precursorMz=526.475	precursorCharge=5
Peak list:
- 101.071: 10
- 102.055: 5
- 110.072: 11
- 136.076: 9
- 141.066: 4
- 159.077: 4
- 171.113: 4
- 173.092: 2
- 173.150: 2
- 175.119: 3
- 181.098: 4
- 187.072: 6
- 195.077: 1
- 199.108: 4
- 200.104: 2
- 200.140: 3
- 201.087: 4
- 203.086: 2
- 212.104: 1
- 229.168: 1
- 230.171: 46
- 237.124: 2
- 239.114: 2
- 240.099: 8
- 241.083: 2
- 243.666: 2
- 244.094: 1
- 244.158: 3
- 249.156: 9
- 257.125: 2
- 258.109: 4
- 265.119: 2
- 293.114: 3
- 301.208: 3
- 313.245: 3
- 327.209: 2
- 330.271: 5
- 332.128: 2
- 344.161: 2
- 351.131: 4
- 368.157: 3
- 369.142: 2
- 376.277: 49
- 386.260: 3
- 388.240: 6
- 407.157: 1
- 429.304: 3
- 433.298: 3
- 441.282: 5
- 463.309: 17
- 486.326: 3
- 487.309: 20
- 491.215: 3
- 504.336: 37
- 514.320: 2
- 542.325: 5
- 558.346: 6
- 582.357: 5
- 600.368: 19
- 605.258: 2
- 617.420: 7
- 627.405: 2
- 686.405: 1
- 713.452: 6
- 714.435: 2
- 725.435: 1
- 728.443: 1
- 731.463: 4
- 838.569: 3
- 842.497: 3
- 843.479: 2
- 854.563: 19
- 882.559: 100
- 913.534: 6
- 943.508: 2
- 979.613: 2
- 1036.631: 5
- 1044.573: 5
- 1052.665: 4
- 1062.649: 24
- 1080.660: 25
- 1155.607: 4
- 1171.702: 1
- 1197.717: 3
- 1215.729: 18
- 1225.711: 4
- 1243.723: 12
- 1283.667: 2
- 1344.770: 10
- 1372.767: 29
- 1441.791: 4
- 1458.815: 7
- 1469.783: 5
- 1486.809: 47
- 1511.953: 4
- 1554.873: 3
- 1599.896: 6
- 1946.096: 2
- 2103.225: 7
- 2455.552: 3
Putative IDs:
1) ADAEK(+229.16)AQEQQQQMAELHSK(+229.16)	99%
PTMs: a TMT 6/10/11-plex tag on K5 and a TMT 6/10/11-plex tag on K19 | Chemical formula: C104[13C]8H184N30[15N]2O38S | Calculated monoisotopic mass: 2627.3379 Da | Intensity explained: 27% | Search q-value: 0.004 | Order taken from the database: A1-D2, E4-Q7, E8-Q12
Assignments:
101.071: imm(Q)
102.055: imm(E)
110.072: imm(H)
159.077: a(2)+
187.072: b(2)+
230.171: tag ion
240.099: b(3)-H2O+
258.109: b(3)+
369.142: b(4)-H2O+
376.277: y(1)+
463.309: y(2)+
582.357: y(3)-H2O+
600.368: y(3)+
713.452: y(4)+
842.497: y(5)+
913.534: y(6)+
943.508: b(7)+
1044.573: y(7)+
1155.607: y(8)-NH3+
1283.667: y(9)-NH3+

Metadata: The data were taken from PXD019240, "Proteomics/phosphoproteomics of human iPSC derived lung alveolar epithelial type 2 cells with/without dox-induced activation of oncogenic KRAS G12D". Sample organism: Homo sapiens. Sample details: strain: iPSC line with NKX2-1 GFP and SFTPC tdTomato reporters; material: iPSC-derived alveolar epithelial type 2 cells; genotype: doxycycline-inducible KRAS G12D in AAVS1; extract: whole proteome; tmt mix: doxycycline vs vehicle. Digested with trypsin. Instrument for these spectra: Q Exactive HF-X. These are deconvoluted peaks, so an ion of higher charge, the precursor included, can appear at its 1+ m/z.